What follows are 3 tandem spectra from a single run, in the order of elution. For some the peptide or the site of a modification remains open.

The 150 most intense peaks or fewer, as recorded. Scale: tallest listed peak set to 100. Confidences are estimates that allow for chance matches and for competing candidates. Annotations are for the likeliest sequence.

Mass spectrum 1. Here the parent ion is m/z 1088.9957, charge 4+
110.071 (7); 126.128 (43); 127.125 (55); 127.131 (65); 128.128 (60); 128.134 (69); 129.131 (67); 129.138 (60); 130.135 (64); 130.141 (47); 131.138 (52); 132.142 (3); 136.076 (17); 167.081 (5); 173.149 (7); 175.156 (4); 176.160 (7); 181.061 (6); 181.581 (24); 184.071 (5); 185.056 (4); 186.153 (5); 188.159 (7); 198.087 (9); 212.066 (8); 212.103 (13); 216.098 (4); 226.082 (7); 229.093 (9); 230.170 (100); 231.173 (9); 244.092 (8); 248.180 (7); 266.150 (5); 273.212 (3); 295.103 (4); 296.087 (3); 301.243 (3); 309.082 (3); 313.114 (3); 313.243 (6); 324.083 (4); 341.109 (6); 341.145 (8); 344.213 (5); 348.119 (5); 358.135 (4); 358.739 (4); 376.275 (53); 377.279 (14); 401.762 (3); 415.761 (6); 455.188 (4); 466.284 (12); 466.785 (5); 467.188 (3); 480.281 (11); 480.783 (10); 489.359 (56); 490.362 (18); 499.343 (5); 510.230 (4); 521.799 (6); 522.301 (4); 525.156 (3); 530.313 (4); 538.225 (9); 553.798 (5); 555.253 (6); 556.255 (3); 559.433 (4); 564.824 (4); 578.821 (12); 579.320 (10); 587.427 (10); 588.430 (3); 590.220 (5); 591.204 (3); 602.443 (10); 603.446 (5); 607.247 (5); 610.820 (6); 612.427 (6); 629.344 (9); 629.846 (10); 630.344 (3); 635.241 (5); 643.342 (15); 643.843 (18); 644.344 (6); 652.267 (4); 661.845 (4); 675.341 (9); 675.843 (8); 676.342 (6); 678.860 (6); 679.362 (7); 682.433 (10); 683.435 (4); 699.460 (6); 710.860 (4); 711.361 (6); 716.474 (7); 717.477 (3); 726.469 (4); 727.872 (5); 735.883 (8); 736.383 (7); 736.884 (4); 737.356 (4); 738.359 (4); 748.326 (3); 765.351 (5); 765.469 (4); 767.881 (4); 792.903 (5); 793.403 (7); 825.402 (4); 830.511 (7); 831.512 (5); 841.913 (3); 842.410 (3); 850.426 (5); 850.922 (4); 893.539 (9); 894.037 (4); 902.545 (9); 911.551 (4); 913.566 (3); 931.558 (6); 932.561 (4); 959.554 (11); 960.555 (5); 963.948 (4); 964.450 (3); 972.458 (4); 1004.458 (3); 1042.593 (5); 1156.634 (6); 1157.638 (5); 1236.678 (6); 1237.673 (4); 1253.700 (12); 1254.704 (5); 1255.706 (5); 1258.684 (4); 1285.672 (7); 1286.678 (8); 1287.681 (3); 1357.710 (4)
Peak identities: 376.275 is y1, 489.359 is y2, 602.443 is y3, 587.427 is b1, 716.474 is b2, 358.739 is b2^2+, 830.511 is b3, 415.761 is b3^2+, 959.554 is b4, 480.281 is b4^2+, 553.798 is b5^2+, 610.820 is b6^2+, 675.341 is b7^2+, 710.860 is b8^2+, 767.881 is b9^2+, 699.460 is y4-NH3, 913.566 is y6-CH4SO, 1253.700 is y9-CH4SO, 1042.593 is b5-CH4SO, 1156.634 is b6-CH4SO, 1285.672 is b7-CH4SO, 559.433 is a1, 931.558 is a4, 341.145 is int. PNE, 358.135 is int. NNE, 455.188 is int. PNEN, 136.076 is immonium Y, 230.170 is tag ion, 126.128 is reporter ion, 127.125 is reporter ion, 127.131 is reporter ion, 128.128 is reporter ion, 128.134 is reporter ion, 129.131 is reporter ion, 129.138 is reporter ion, 130.135 is reporter ion, 130.141 is reporter ion, 131.138 is reporter ion, 132.142 is reporter ion M+1, 231.173 is tag ion M+1, 377.279 is y1 M+1, 480.783 is b4^2+ M+1, 490.362 is y2 M+1, 588.430 is b1 M+1, 603.446 is y3 M+1, 675.843 is b7^2+ M+1, 676.342 is b7^2+ M+2, 711.361 is b8^2+ M+1, 717.477 is b2 M+1, 831.512 is b3 M+1, 932.561 is a4 M+1, 960.555 is b4 M+1, 1157.638 is b6-CH4SO M+1, 1254.704 is y9-CH4SO M+1, 1255.706 is y9-CH4SO M+2, 1286.678 is b7-CH4SO M+1, 1287.681 is b7-CH4SO M+2
Plausible peptides:
* (tmt)-K(tmt)ENEM(ox)NEANNNEDNYS(ph)DENNIPNENM(ox)NIIK(tmt) 55%
* (tmt)-K(tmt)ENEM(ox)NEANNNEDNY(ph)SDENNIPNENM(ox)NIIK(tmt) 30%
Positional isomers that this scan does not fully resolve.
Protein: Uncharacterized protein (PF3D7_1366300, A0A5K1K933) | Organism: Plasmodium falciparum

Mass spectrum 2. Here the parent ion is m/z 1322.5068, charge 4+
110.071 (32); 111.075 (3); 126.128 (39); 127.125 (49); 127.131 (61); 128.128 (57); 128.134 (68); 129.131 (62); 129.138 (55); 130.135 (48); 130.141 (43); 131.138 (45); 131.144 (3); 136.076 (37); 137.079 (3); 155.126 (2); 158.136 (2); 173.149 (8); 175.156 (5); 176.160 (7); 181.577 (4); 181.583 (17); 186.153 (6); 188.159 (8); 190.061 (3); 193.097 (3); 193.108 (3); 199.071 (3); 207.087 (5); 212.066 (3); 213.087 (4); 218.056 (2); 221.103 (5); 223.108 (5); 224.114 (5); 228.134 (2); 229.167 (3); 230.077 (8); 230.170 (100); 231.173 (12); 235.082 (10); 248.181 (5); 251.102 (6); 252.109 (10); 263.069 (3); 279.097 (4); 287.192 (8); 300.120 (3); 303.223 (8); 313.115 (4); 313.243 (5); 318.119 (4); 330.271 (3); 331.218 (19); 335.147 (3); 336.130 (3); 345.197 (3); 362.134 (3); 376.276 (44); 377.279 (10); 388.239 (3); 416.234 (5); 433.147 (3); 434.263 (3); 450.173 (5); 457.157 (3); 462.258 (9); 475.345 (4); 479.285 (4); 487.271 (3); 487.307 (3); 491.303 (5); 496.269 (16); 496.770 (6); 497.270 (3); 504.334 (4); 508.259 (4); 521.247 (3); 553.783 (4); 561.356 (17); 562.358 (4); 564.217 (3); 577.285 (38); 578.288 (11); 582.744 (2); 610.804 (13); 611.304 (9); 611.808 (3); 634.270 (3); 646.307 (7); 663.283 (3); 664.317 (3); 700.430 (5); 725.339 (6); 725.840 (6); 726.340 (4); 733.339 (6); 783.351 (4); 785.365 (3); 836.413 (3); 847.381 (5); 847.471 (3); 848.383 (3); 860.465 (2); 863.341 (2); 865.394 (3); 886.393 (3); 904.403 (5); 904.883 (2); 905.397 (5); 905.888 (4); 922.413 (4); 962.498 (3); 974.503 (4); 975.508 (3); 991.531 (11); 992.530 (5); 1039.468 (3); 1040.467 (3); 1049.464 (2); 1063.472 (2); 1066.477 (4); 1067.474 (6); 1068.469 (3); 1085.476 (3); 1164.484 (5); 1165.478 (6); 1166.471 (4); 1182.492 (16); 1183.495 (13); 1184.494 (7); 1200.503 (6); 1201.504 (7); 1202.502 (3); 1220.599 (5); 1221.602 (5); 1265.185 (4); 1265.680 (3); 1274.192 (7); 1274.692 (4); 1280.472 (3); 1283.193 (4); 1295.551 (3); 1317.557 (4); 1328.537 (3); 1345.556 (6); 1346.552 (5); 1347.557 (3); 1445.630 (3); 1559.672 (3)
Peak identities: 376.276 is y1, 504.334 is y2, 561.356 is y3, 991.531 is y6, 496.269 is y6^2+, 553.783 is y7^2+, 1220.599 is y8, 610.804 is y8^2+, 725.339 is y10^2+, 904.883 is y13^2+, 331.218 is b1, 462.258 is b2, 577.285 is b3, 664.317 is b4, 1280.472 is b9, 487.307 is y2-NH3, 700.430 is y4-NH3, 860.465 is y5-NH3, 974.503 is y6-NH3, 646.307 is b4-H2O, 733.339 is b5-H3PO4, 847.381 is b6-H3PO4, 904.403 is b7-H3PO4, 1067.474 is b8-H3PO4, 1182.492 is b9-H3PO4, 1345.556 is b10-H3PO4, 303.223 is a1, 434.263 is a2, 224.114 is int. NH-CO, 228.134 is int. VQ, 230.077 is int. DN, 251.102 is int. YD-CO, 252.109 is int. NH, 263.069 is int. M(ox)D, 279.097 is int. YD, 110.071 is immonium H, 136.076 is immonium Y, 230.170 is tag ion, 126.128 is reporter ion, 127.125 is reporter ion, 127.131 is reporter ion, 128.128 is reporter ion, 128.134 is reporter ion, 129.131 is reporter ion, 129.138 is reporter ion, 130.135 is reporter ion, 130.141 is reporter ion, 131.138 is reporter ion, 131.144 is reporter ion, 111.075 is immonium H M+1, 137.079 is immonium Y M+1, 231.173 is tag ion M+1, 377.279 is y1 M+1, 496.770 is y6^2+ M+1, 497.270 is y6^2+ M+2, 562.358 is y3 M+1, 578.288 is b3 M+1, 611.304 is y8^2+ M+1, 611.808 is y8^2+ M+2, 725.840 is y10^2+ M+1, 726.340 is y10^2+ M+2, 848.383 is b6-H3PO4 M+1, 975.508 is y6-NH3 M+1, 992.530 is y6 M+1, 1068.469 is b8-H3PO4 M+1, 1183.495 is b9-H3PO4 M+1, 1184.494 is b9-H3PO4 M+2, 1221.602 is y8 M+1, 1346.552 is b10-H3PO4 M+1, 1347.557 is b10-H3PO4 M+2
Plausible peptides:
* (tmt)-TMDSS(ph)NGYDYVNHM(ox)DNVQYS(ph)YDTEEDEDDNDNDNC(cam)RGQK(tmt) 15%
* (tmt)-TMDSS(ph)NGYDYVNHM(ox)DNVQYSYDT(ph)EEDEDDNDNDNC(cam)RGQK(tmt) 10%
* (tmt)-TMDSS(ph)NGYDYVNHM(ox)DNVQYSY(ph)DTEEDEDDNDNDNC(cam)RGQK(tmt) 10%
* (tmt)-TMDSS(ph)NGYDYVNHM(ox)DNVQY(ph)SYDTEEDEDDNDNDNC(cam)RGQK(tmt) 10%
* other 55%
Positional isomers that this scan does not fully resolve.

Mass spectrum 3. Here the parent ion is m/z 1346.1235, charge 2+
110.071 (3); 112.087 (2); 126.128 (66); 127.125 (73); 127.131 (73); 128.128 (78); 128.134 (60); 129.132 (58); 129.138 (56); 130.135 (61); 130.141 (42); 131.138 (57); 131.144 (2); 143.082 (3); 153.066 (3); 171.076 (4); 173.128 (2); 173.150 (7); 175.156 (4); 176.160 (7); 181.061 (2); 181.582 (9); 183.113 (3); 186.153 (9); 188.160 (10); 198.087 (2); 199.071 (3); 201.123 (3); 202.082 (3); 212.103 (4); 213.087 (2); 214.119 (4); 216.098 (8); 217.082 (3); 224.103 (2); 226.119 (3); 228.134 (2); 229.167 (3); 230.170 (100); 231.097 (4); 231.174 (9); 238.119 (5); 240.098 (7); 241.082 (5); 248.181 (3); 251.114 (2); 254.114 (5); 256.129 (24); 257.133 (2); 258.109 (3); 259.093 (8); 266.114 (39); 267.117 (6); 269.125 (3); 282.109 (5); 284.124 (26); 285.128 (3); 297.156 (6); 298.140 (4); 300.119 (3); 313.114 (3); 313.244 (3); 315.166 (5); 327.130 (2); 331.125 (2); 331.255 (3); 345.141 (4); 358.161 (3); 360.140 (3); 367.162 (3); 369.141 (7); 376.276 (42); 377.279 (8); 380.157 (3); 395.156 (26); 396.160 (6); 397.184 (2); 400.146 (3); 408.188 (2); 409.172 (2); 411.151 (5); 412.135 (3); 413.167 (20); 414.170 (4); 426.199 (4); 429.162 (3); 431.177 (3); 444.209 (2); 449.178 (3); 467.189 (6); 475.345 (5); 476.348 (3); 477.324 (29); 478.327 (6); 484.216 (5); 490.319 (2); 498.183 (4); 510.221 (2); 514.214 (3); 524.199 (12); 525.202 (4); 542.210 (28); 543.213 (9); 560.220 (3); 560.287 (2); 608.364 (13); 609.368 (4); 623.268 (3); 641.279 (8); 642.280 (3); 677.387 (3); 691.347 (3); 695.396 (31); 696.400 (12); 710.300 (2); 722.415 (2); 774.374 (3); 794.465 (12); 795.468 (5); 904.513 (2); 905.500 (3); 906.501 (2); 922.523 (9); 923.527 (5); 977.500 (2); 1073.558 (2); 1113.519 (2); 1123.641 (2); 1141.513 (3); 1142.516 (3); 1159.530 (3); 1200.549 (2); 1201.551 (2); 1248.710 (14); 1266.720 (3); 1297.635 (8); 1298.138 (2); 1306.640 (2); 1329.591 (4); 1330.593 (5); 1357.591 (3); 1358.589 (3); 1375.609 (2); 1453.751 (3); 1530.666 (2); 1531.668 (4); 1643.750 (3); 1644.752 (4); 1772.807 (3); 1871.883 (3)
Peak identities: 376.276 is y1, 477.324 is y2, 608.364 is y3, 695.396 is y4, 794.465 is y5, 922.523 is y6, 431.177 is b4, 560.220 is b5, 1159.530 is b10, 1375.609 is b12, 677.387 is y4-H2O, 904.513 is y6-H2O, 905.500 is y6-NH3, 284.124 is b3-H2O, 413.167 is b4-H2O, 542.210 is b5-H2O, 641.279 is b6-H2O, 1141.513 is b10-H2O, 1357.591 is b12-H2O, 297.156 is int. VSQ-H2O, 313.114 is int. SEN-H2O, 315.166 is int. VSQ, 327.130 is int. SQE-H2O, 331.125 is int. SEN, 345.141 is int. SQE, 358.161 is int. EEV, 360.140 is int. TEE, 444.209 is int. EVSQ, 112.087 is immonium R-NH3, 230.170 is tag ion, 126.128 is reporter ion, 127.125 is reporter ion, 127.131 is reporter ion, 128.128 is reporter ion, 128.134 is reporter ion, 129.132 is reporter ion, 129.138 is reporter ion, 130.135 is reporter ion, 130.141 is reporter ion, 131.138 is reporter ion, 131.144 is reporter ion, 231.174 is tag ion M+1, 285.128 is b3-H2O M+1, 377.279 is y1 M+1, 414.170 is b4-H2O M+1, 478.327 is y2 M+1, 543.213 is b5-H2O M+1, 609.368 is y3 M+1, 642.280 is b6-H2O M+1, 696.400 is y4 M+1, 795.468 is y5 M+1, 906.501 is y6-NH3 M+1, 923.527 is y6 M+1, 1142.516 is b10-H2O M+1, 1358.589 is b12-H2O M+1
Plausible peptides:
* (ac)-ASTEEVSQERSENS(ph)IQVSMTK(tmt) 75%
* (ac)-ASTEEVSQERS(ph)ENSIQVSMTK(tmt) 15%
Positional isomers that this scan does not fully resolve.
Protein: Endonuclease ALBA3 (ALBA3, Q8IJX8) | Organism: Plasmodium falciparum

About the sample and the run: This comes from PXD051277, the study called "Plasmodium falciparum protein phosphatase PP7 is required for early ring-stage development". The sample derives from Plasmodium falciparum 3D7. Sample conditions: strain: 3D7 DiCre PP7-HA:loxP; material: schizonts (saponin-lysed parasite pellet); medium: RPMI 1640 with Albumax II in human erythrocytes; extract: SMOAC phosphopeptide enrichment, basic reversed-phase fractionation; tmt channels: vehicle (DMSO) vs rapamycin-induced PP7 disruption, 5 each; fraction: fraction 4. Peptides were produced with trypsin as the protease. Mass spectrometer: Orbitrap Eclipse. Fragmentation method: HCD.